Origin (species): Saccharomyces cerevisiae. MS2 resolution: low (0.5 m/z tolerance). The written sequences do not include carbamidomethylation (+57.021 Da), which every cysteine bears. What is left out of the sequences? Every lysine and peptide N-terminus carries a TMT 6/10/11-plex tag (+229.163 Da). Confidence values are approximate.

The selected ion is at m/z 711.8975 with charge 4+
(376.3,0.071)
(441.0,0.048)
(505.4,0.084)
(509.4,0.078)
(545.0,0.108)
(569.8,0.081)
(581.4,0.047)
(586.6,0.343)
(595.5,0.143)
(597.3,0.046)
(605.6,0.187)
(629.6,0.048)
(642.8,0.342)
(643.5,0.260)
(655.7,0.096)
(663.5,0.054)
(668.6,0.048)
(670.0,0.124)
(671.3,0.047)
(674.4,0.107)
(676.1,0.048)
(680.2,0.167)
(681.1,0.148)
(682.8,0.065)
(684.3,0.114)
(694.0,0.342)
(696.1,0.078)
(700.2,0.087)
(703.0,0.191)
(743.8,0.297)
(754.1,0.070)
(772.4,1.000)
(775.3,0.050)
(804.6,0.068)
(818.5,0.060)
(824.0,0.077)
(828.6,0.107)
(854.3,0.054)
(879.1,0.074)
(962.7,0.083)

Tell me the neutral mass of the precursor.
2843.561 Da, i.e. (m/z − 1.00728) × 4.

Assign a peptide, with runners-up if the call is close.
GVIEFLEATLGFEAEEM[Oxidation]KK, secure

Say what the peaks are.
- y1, 376.3
- y3++, 441.0
- y4++, 505.4
- y5++, 569.8
- y6++, 605.6
- y7++, 670.0
- y8++, 743.8
- y9++, 772.4
- y10++, 828.6
- y11++, 879.1
- b5, 775.3
- b8++, 545.0
- b9++, 595.5
- b11++, 680.2
- b12++, 754.1
- b13++, 818.5
- b10-H2O++, 642.8
- y11+++ or b9-H2O++, 586.6